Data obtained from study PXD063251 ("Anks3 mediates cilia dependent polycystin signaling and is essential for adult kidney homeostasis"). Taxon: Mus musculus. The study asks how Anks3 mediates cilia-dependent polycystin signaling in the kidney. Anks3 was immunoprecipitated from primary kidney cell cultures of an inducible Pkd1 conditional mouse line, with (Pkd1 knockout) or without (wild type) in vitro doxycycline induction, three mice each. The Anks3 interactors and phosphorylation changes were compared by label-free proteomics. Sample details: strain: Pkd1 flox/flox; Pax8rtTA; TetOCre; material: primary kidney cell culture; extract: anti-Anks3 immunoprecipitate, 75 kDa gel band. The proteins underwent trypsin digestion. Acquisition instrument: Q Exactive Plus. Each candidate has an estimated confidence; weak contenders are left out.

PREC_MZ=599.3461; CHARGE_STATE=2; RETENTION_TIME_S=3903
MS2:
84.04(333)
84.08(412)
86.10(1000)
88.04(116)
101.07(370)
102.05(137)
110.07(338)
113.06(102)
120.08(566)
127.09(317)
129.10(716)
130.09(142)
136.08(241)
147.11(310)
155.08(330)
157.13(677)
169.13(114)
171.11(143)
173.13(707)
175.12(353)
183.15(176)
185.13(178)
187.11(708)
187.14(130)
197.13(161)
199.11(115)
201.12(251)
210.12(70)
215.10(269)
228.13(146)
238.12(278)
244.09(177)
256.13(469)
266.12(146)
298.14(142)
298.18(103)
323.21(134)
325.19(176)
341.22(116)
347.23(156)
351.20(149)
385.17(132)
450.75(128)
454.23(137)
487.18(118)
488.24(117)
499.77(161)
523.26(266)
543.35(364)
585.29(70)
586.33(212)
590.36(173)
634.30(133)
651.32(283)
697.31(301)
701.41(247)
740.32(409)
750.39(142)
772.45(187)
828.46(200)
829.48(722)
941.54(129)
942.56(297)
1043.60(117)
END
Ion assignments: {"y1": 147.11, "y3": 347.23, "y5": 543.35, "y7": 701.41, "y8": 772.45, "y9": 829.48, "y10": 942.56, "y11": 1043.60, "b2": 155.08, "b3": 256.13, "y1-H2O": 129.10, "y1-NH3": 130.09, "b3-H2O": 238.12, "b4-H2O": 351.20, "a2": 127.09, "a3": 228.13, "PVT internal": 298.18, "Imm-K-NH3": 84.08, "Imm-L/I": 86.10}
Match: GPTLGASAPVTVK
Est. probability: 99%
PTMs: none
Chemical formula: C53H92N14O17
Theoretical neutral mass: 1196.6765 Da
Matched intensity: 39%
Bond coverage: 8 of 12
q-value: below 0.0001
From protein: E3 ubiquitin-protein ligase MSL2 (Msl2, Q69ZF8)
Residues: 363-375
Organism: Mus musculus